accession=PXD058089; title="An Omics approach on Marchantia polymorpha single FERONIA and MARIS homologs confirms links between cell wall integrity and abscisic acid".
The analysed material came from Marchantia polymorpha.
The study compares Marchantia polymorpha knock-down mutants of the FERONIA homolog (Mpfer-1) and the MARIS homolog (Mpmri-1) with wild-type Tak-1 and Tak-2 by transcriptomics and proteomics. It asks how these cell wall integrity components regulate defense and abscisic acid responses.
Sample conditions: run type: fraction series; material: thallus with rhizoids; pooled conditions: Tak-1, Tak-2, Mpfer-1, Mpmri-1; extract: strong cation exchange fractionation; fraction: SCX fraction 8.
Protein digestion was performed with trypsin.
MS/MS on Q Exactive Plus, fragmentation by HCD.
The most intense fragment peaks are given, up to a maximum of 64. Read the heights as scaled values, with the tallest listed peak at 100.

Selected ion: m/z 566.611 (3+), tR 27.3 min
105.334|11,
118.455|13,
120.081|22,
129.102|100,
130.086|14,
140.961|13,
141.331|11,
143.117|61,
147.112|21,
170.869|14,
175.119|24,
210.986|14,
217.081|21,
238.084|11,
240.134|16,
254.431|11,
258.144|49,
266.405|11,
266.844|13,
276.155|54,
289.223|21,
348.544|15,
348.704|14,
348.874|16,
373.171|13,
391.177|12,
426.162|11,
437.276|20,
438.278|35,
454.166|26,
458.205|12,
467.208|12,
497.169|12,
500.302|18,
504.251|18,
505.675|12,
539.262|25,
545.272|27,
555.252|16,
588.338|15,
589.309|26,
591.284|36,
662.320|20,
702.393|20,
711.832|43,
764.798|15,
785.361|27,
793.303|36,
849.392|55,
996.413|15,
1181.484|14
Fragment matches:
mz,ion
147.112,y1 +K
276.155,y2 +E
391.177,y3 +D
849.392,y7
996.413,y8 +M[Oxidation]
555.252,y9^2 +L
785.361,y14^2
589.309,b6
702.393,b7 +L
711.832,b13^2
129.102,y1-18
130.086,y1-17
258.144,y2-18
373.171,y3-18
240.134,b3-17
120.081,b3-18^2
545.272,parent-64^3
Potential peptides:
#1 KGAAFNLM[Oxidation]SNEKDEK - 99%
Intensity explained: 46%
Bonds covered: 7 of 14
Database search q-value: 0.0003
From protein: RNA helicase (AXG93_1923s1700, A0A176VDJ7)
Location: 500-514
Neutral mass: 1696.811 Da
Order not fixed by the main ion series: G2-N6, S9-K12